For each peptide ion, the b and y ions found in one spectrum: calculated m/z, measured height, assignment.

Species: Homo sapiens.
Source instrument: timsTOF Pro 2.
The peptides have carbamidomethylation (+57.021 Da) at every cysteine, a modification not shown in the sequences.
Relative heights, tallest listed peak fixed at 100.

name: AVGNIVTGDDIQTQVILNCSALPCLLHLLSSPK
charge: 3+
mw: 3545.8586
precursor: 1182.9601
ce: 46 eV
MZ: [342.177,455.261,554.330,632.858,655.377,712.399,724.918,781.457,827.426,894.541,905.471,942.453,1007.625,1018.555,1055.537,1068.089,1183.595,1264.708,1446.752,1497.275,1511.770,1546.810]
int: [57,100,45,61,46,59,63,92,42,5,52,15,35,51,14,79,67,36,27,47,37,16]
label: ["b4","b5","b6","y11++","b7","b8","y13++","y7","b9","y8","y16++","b10","y9","y18++","b11","y19++","b12","y11","y26++","y27++","b15","y28++"]

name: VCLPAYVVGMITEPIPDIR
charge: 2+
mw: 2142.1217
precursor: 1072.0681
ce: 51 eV
MZ: [373.190,500.283,541.280,704.344,710.420,803.412,839.462,940.510,1241.656]
int: [94,96,100,54,75,36,94,50,61]
label: ["b3","y4","b5","b6","y6","b7","y7","y8","y11"]

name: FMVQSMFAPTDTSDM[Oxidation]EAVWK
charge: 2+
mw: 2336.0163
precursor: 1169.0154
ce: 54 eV
MZ: [503.298,593.275,632.340,724.316,871.384,1395.610]
int: [100,78,51,38,62,96]
label: ["y4","b5","y5","b6","b7","y12"]

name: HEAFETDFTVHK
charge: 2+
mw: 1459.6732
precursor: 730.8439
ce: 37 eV
MZ: [267.109,284.172,338.146,383.240,485.214,614.257,631.356,715.305,746.383,830.332,847.431,976.473,1078.448,1123.542,1194.579,1323.622]
int: [33,100,82,80,97,78,66,77,46,8,84,47,57,43,71,26]
label: ["b2","y2","b3","y3","b4","b5","y5","b6","y6","b7","y7","y8","b9","y9","y10","y11"]

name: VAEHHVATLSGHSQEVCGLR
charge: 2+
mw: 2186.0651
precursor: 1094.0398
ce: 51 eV
MZ: [437.214,505.255,574.273,604.324,673.342,744.379,845.426,948.457,958.510,1045.542,1085.516,1142.537,1229.569,1514.738]
int: [96,98,94,70,49,100,30,99,39,13,70,71,67,53]
label: ["b4","y4","b5","y5","b6","b7","b8","y8","b9","b10","y9","y10","y11","y14"]

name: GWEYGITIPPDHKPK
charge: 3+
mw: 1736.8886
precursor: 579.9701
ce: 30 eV
MZ: [244.108,244.166,409.730,509.319,573.338,601.848,683.380,721.399,747.901,818.452,931.536,1032.584,1202.689]
int: [51,64,47,36,88,67,44,24,52,100,37,41,4]
label: ["b2","y2","y7++","y4","y10++","y11++","y12++","y6","y13++","y7","y8","y9","y11"]

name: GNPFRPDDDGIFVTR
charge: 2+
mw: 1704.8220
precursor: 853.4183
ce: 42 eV
MZ: [522.303,572.294,692.409,784.374,807.436,899.401,922.463,1014.428,1134.543,1184.533]
int: [36,92,92,27,100,48,54,69,56,63]
label: ["y4","b5","y6","b7","y7","b8","y8","b9","y10","b11"]